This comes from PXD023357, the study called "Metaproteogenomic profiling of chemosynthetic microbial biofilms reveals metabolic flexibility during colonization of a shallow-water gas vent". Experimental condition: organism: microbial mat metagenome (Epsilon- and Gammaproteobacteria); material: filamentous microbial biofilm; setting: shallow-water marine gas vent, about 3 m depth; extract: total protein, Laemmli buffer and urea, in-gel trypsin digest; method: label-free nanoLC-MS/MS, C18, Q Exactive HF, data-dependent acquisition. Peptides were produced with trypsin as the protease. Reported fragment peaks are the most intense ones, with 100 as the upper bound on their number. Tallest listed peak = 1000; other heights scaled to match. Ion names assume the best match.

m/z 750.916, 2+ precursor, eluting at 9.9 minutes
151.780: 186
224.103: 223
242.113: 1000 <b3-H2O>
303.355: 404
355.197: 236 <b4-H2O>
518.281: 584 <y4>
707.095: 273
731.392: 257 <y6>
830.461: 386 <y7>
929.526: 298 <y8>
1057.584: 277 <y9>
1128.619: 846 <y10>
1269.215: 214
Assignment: ASTIAQVVNVLEEK 0.90
Elemental formula: C65H113N17O23 | Explained intensity: 75% | Cleavages seen: 6 of 13 | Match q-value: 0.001 | Observed mass: 1499.817 Da